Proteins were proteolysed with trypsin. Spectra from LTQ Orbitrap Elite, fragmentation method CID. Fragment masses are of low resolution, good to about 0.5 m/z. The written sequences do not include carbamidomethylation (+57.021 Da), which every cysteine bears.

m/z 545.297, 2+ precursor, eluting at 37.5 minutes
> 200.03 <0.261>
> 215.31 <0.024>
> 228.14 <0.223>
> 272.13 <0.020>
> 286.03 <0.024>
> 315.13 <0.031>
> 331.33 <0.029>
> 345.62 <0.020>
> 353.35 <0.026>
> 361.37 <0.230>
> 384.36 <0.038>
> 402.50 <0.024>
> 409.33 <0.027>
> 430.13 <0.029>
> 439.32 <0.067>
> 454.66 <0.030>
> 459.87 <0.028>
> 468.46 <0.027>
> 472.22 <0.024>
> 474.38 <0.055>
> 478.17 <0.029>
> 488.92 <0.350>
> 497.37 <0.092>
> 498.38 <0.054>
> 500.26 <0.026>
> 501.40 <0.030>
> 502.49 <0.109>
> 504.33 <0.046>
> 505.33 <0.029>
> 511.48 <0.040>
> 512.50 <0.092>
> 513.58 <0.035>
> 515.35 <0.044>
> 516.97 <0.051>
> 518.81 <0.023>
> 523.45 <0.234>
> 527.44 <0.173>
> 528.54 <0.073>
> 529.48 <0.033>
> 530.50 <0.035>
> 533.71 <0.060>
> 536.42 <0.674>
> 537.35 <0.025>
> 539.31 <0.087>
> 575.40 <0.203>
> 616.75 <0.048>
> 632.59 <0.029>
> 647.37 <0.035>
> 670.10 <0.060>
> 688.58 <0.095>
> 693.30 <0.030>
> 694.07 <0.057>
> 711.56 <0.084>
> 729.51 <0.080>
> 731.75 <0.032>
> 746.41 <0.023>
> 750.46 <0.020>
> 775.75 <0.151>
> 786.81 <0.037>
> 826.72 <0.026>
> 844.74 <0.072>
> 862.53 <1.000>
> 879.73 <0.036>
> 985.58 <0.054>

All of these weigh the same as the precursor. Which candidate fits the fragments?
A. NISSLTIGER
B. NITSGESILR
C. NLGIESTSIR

Choose A, NISSLTIGER. The b and y ion matches total 13 for A, 2 for B and 3 for C.

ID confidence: high
Fragment annotation: 200.03 a2, 228.14 b2, 315.13 b3, 361.37 y3, 384.36 b4-H2O, 474.38 y4, 497.37 b5-H2O, 515.35 b5, 536.42 p-H2O^2, 575.40 y5, 688.58 y6, 711.56 b7-H2O, 729.51 b7, 775.75 y7, 862.53 y8